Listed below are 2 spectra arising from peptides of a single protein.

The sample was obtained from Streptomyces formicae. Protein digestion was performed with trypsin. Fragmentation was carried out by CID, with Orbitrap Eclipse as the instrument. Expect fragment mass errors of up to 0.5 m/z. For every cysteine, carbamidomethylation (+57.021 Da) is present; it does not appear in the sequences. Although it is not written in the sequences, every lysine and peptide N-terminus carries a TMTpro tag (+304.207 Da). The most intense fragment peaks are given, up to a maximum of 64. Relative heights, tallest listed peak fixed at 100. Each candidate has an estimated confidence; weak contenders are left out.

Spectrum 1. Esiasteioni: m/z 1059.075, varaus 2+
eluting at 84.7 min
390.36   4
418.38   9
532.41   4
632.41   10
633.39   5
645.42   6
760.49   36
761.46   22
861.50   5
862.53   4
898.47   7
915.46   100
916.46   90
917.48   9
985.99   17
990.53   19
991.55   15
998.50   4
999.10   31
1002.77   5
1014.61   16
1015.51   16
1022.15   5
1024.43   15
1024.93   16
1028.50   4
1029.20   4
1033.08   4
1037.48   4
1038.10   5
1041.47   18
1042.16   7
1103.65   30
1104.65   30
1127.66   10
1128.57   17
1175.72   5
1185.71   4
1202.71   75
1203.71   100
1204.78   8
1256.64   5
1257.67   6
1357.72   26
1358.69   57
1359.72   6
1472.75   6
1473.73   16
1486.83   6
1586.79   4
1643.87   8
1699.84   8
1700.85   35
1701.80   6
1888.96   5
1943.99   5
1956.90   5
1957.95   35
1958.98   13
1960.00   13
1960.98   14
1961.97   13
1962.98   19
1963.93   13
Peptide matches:
1) LGGLDTELVPGELSAGER (prob. 0.99)
Fragment ions: 390.36 is a(1); 418.38 is b(1); 532.41 is b(3); 632.41 is y(6); 633.39 is y(6) 13C; 645.42 is b(4); 760.49 is b(5); 861.50 is b(6); 898.47 is y(9)-NH3; 915.46 is y(9); 990.53 is b(7); 991.55 is b(7) 13C; 1014.61 is y(10); 1103.65 is b(8); 1127.66 is y(11); 1185.71 is b(9)-NH3; 1202.71 is b(9); 1256.64 is y(12); 1357.72 is y(13); 1472.75 is y(14); 1699.84 is y(17)

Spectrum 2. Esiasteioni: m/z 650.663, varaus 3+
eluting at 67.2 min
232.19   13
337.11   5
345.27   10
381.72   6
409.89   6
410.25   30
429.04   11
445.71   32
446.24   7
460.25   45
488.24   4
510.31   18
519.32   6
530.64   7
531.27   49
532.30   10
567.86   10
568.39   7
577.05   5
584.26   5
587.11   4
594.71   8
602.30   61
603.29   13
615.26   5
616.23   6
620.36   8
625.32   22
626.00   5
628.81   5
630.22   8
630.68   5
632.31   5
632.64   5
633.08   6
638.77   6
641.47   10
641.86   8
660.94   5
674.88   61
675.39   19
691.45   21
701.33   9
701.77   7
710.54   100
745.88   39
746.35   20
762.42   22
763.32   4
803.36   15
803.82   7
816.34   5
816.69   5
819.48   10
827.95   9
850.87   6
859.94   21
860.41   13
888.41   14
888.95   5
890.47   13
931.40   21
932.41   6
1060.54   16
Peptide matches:
1) DVTAAGAEDDVAADLGR (prob. 0.99)
Fragment ions: 232.19 is y(2); 345.27 is y(3); 410.25 is b(6)++; 445.71 is b(7)++; 460.25 is y(4); 510.31 is b(8)++; 519.32 is b(2); 530.64 is y(10)++; 531.27 is y(5); 532.30 is y(5) 13C; 567.86 is b(9)++; 584.26 is y(6)-H2O; 594.71 is y(12)++; 602.30 is y(6); 603.29 is y(6) 13C; 616.23 is b(10)-H2O++; 620.36 is b(3); 625.32 is b(10)++; 630.22 is y(13)++; 674.88 is b(11)++; 691.45 is b(4); 701.33 is y(7); 710.54 is b(12)++; 745.88 is b(13)++; 762.42 is b(5); 763.32 is b(5) 13C; 803.36 is b(14)++; 816.34 is y(8); 819.48 is b(6); 850.87 is b(15)-H2O++; 859.94 is b(15)++; 888.41 is b(16)++; 890.47 is b(7); 931.40 is y(9); 932.41 is y(9) 13C; 1060.54 is y(10)

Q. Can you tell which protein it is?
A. ABC transporter ATP-binding protein (KY5_2386c, A0A291Q7J4).

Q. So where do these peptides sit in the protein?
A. DVTAAGAEDDVAADLGR (205-221), LGGLDTELVPGELSAGER (451-468).

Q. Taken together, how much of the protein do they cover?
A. In residues: 35 of 625, or 6%.